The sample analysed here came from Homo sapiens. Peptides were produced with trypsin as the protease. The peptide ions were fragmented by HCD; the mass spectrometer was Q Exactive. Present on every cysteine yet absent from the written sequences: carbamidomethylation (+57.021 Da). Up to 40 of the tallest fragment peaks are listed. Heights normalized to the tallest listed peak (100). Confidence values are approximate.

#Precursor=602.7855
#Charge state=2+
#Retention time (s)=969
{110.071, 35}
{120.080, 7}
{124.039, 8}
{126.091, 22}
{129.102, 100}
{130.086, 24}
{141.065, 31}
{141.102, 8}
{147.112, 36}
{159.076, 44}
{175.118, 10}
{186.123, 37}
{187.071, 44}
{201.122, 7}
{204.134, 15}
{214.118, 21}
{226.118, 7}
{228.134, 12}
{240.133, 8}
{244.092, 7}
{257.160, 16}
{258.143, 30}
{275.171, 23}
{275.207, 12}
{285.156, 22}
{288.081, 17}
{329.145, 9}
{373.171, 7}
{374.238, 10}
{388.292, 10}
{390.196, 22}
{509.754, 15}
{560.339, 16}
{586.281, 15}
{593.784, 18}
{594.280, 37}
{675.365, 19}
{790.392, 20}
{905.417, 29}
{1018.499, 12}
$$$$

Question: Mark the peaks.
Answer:
y1: 147.112
y2: 275.207
y3: 388.292
y5: 560.339
y6: 675.365
y7: 790.392
y8: 905.417
y9: 1018.499
y9(2+): 509.754
b2: 187.071
y1-H2O: 129.102
y1-NH3: 130.086
a2: 159.076
precursor-H2O(2+): 593.784
internal DN[Deamidated]G: 288.081

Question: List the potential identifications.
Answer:
1) GELDDN[Deamidated]GDLKK (0.99)

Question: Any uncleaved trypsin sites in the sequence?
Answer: Uncut after K10; total 1.

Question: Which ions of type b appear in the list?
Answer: b2.

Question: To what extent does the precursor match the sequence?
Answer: With a calculated m/z of 602.7882, the error comes to -4.5 ppm.

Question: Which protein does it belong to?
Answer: INO80 complex subunit B (INO80B, Q9C086), residues 159 to 169.